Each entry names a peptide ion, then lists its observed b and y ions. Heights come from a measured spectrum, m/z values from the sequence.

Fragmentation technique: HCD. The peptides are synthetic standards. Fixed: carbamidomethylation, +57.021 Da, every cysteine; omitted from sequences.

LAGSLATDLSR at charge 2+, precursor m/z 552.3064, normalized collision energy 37
175.1190 15 y1
185.1284 52 b2
242.1499 12 b3
262.1510 7 y2
329.1819 13 b4
375.2350 48 y3
490.2620 13 y4
591.3097 47 y5
662.3468 95 y6
775.4308 37 y7
862.4629 17 y8
919.4843 100 y9
990.5214 41 y10

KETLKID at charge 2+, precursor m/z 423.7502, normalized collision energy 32
134.0448 29 y1
247.1288 52 y2
258.1448 33 b2
357.2314 19 b6²⁺
359.1925 43 b3
375.2238 76 y3
472.2766 71 b4
488.3079 24 y4
589.3555 33 y5
600.3715 100 b5
718.3981 43 y6

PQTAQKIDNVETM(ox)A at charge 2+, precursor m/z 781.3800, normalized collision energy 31
226.1186 81 b2
237.0903 84 y2
327.1663 27 b3
338.1380 100 y3
398.2034 18 b4
441.7376 2 b8²⁺
467.1806 10 y4
498.7591 5 b9²⁺
526.2620 36 b5
548.2933 5 b10²⁺
612.8146 15 b11²⁺
654.3569 52 b6
663.3384 25 b12²⁺
680.2920 5 y6
736.8561 14 b13²⁺
767.4410 20 b7
882.4680 19 b8
996.5109 12 b9
1036.4979 5 y9
1095.5793 40 b10
1164.5565 5 y10
1224.6219 44 b11
1235.5936 8 y11
1325.6696 16 b12
1336.6414 19 y12

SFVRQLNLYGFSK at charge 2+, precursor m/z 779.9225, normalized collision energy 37
147.1128 47 y1
234.1448 100 y2
235.1077 25 b2
334.1761 7 b3
381.2133 21 y3
423.2350 12 b7²⁺
438.2347 53 y4
479.7771 17 b8²⁺
490.2773 18 b4
601.2980 24 y5
618.3358 12 b5
714.3821 14 y6
731.4199 15 b6
828.4250 13 y7
845.4628 76 b7
941.5091 12 y8
958.5469 57 b8
1121.6102 25 b9
1178.6317 67 b10
1325.7001 16 b11

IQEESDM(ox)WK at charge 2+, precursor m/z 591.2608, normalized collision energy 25
147.1128 3 y1
242.1499 69 b2
333.1921 4 y2
371.1925 11 b3
406.1682 1 y6²⁺
480.2275 5 y3
500.2351 3 b4
534.7188 25 y8²⁺
595.2545 5 y4
682.2865 16 y5
811.3291 19 y6
940.3717 100 y7
1068.4303 7 y8

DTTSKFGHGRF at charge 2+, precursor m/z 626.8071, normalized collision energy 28
217.0819 13 b2
318.1296 6 b3
379.2088 23 y3
424.7299 18 y7²⁺
468.2459 35 y8²⁺
516.2678 19 y4
518.7698 50 y9²⁺
533.2566 8 b5
544.2676 32 b10²⁺
569.2936 81 y10²⁺
573.2892 65 y5
680.3250 16 b6
720.3576 100 y6
848.4526 20 y7
874.4053 13 b8
935.4846 19 y8
1036.5323 9 y9

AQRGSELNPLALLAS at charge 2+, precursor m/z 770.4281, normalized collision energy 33
177.0870 5 y2
290.1711 3 y3
356.2041 1 b3
403.2551 1 y4
428.7172 22 b8²⁺
477.2436 70 b9²⁺
500.2576 1 b5
533.7856 60 b10²⁺
569.3042 100 b11²⁺
625.8462 15 b12²⁺
629.3002 4 b6
682.3882 2 b13²⁺
684.4291 1 y7
742.3842 5 b7
856.4272 40 b8
1066.5640 5 b10
1137.6011 23 b11
1250.6852 14 b12
1363.7692 1 b13